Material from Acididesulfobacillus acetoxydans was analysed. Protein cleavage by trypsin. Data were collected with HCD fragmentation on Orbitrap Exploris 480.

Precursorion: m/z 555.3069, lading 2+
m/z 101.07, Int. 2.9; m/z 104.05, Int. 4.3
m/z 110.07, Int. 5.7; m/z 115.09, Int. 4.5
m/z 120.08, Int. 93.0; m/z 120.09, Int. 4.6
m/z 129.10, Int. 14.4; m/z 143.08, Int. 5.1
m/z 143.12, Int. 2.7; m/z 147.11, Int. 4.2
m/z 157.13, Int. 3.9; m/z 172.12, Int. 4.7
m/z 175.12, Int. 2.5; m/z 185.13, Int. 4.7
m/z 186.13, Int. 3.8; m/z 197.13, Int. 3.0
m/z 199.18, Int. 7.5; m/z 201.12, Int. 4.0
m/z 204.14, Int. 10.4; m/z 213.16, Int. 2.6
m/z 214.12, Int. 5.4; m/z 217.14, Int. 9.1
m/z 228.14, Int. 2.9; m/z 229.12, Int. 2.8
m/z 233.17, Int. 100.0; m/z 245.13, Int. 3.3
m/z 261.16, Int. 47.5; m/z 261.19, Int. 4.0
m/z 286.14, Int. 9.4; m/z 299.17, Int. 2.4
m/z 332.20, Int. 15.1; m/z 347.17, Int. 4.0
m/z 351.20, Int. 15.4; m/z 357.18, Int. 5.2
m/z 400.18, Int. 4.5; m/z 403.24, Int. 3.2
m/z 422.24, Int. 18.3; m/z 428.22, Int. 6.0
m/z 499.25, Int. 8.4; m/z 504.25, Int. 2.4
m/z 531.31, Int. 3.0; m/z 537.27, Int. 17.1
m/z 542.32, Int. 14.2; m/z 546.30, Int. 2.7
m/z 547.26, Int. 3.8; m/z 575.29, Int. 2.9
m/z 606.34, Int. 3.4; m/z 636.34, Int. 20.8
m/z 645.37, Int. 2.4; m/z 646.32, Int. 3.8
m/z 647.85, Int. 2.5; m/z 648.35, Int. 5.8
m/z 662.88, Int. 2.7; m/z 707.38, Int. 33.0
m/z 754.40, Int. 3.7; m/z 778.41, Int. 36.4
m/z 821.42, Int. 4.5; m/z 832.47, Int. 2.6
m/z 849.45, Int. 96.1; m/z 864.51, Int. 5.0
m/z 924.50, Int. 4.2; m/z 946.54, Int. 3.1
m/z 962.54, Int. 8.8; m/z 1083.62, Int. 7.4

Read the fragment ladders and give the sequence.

Precursor neutral mass is 1108.599 Da (m/z 555.3069, charge state 2+).

y-ion series, C-terminus onward, starting at 19.018 (water plus a proton):
y1 147.11: +128.09 = K
y2 204.14: +57.03 = G
y3 351.20: +147.06 = F
y4 422.24: +71.04 = A
y5 537.27: +115.03 = D
y6 636.34: +99.07 = V
y7 707.38: +71.04 = A
y8 778.41: +71.03 = A
y9 849.45: +71.04 = A
y10 962.54: +113.09 = L/I
Mass difference, last y ion to MH+: 147.07 = F

In the b series, reading runs from the N-terminus and begins at a proton (1.007):
b2 261.16: +260.15 = a mass that would fit F + L/I
b3 332.20: +71.04 = A
b4 403.24: +71.04 = A

Peptide matched to the spectrum: FLAAAVDAFGK, computed mass 1108.592 Da. The mass differences alone cannot distinguish L from I.

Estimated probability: 99%
Peak labels:
- 147.11: y1
- 204.14: y2
- 351.20: y3
- 422.24: y4
- 537.27: y5
- 636.34: y6
- 707.38: y7
- 778.41: y8
- 849.45: y9
- 962.54: y10
- 261.16: b2
- 332.20: b3
- 403.24: b4
- 129.10: y1-H2O
- 186.13: y2-H2O
- 233.17: a2
- 546.30: p-H2O 2+
- 115.09: int(AA-CO)
- 143.08: int(AA)
- 157.13: int(LA-CO)
- 185.13: int(LA)
- 214.12: int(AAA)
- 286.14: int(AVD)
- 357.18: int(AAVD)
- 120.08: Imm-F